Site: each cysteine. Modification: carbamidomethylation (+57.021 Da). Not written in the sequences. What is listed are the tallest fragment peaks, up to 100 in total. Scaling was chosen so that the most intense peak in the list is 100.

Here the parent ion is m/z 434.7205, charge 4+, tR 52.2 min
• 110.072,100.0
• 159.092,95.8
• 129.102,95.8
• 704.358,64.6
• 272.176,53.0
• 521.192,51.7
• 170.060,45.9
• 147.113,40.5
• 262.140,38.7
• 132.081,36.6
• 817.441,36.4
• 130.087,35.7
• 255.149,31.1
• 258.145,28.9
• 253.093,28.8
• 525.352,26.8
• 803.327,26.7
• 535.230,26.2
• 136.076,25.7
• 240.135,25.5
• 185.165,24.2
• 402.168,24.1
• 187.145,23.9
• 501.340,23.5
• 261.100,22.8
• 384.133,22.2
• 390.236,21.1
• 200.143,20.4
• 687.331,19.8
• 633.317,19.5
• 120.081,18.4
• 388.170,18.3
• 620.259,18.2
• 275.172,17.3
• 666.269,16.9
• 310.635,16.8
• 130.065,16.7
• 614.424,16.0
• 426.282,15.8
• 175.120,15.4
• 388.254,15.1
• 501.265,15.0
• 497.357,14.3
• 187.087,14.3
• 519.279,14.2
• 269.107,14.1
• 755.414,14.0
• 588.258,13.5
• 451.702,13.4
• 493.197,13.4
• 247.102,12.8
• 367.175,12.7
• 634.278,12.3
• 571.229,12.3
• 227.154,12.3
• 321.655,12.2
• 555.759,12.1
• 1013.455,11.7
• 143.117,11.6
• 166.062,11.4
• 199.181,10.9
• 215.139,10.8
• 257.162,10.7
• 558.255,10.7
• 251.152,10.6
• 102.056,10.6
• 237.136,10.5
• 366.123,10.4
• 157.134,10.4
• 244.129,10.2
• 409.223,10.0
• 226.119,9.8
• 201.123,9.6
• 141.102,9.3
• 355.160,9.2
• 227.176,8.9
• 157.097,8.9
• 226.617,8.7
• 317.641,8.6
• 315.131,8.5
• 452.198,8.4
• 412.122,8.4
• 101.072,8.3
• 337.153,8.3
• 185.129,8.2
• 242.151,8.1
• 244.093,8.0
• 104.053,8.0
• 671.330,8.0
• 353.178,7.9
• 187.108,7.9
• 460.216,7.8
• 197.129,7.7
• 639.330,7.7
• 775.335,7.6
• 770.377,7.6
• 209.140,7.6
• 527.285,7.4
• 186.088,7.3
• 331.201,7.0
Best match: WIHDMHVIANEKDK, 0.99
Modified residues: none | Formula: C77H118N22O22S | Calculated mass: 1734.8512 Da | Error: +1.0 ppm | Share of listed intensity explained: 41% | Bond coverage: 8 of 13 | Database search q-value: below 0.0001 | Precursor neutral mass: 1734.853 Da | Residues the ladder does not order: W1-M5, H6-V7
Labelled peaks: {"imm. E": 102.06, "imm. M": 104.05, "imm. H": 110.07, "y1-H2O": 129.10, "y1-NH3": 130.09, "y1": 147.11, "imm. W": 159.09, "y3-NH3(2+)": 187.11, "y2-H2O": 244.13, "y2": 262.14, "a2": 272.18, "internal ANE": 315.13, "internal HDM": 384.13, "y3": 390.24, "y7(2+)": 409.22, "b7(2+)": 460.22, "y4-H2O": 501.27, "y4": 519.28, "internal HDMH": 521.19, "y9(2+)": 527.29, "y5": 633.32, "y6-NH3": 687.33, "y6": 704.36, "y7": 817.44}

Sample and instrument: The sample derives from Dreissena rostriformis bugensis. Digestion protease: trypsin. MS instrument: Q Exactive HF-X.